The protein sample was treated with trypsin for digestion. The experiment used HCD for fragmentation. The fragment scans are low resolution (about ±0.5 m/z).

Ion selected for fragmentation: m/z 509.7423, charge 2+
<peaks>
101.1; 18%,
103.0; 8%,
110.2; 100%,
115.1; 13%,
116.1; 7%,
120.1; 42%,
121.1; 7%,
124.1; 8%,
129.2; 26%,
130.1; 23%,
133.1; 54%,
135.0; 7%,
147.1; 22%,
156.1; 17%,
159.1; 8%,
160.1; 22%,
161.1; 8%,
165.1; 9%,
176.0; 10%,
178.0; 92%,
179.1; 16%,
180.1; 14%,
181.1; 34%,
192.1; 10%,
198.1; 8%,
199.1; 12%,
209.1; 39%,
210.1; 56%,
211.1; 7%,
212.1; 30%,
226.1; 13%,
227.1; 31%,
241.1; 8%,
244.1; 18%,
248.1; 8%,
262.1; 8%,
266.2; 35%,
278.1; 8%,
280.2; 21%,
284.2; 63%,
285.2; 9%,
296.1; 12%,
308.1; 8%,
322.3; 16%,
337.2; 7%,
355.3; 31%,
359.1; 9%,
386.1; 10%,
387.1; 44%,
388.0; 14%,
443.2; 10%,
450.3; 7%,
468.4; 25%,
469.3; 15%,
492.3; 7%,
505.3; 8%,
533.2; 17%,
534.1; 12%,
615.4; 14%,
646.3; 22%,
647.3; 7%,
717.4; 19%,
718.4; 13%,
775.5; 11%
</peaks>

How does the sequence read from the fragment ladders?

Precursor record: m/z 509.7423 | charge 2+ | neutral mass 1017.470 Da.

The y series goes from the C-terminus, and its starting value is water plus a proton (19.018):
y1 147.1: +128.1 = K/Q
y2 284.2: +137.1 = H
y3 355.3: +71.1 = A
y4 468.4: +113.1 = L/I
y5 615.4: +147.0 = F
y6 775.5: +160.1 = C(+57.02)
MH+ minus the last y ion: 243.0 = perhaps D + K/Q, or E + N, or G + W, or R + S (order unknown)

Combined: [243.0 Da]C(+57.02)FLAH(K/Q). These steps give only the mass of each gap. Any L could be I.

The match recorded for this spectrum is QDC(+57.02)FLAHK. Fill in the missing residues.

- QD: calculated 243.086, observed 243.0
Total: 1017.470 Da calculated, 1017.470 Da from the precursor.

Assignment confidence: 99%
Peak identities:
| m/z | ion |
|---|---|
| 147.1 | y1 |
| 284.2 | y2 |
| 355.3 | y3 |
| 468.4 | y4 |
| 615.4 | y5 |
| 308.1 | y5++ |
| 775.5 | y6 |
| 244.1 | b2 |
| 129.2 | y1-H2O |
| 266.2 | y2-H2O |
| 337.2 | y3-H2O |
| 450.3 | y4-H2O |
| 226.1 | b2-H2O |
| 227.1 | b2-NH3 |
| 386.1 | b3-H2O |
| 387.1 | b3-NH3 |
| 533.2 | b4-H2O |
| 646.3 | b5-H2O |
| 717.4 | b6-H2O |
| 101.1 | a1 |
| 110.2 | imm. H |
| 120.1 | imm. F |
| 388.0 | b3-NH3 M+1 |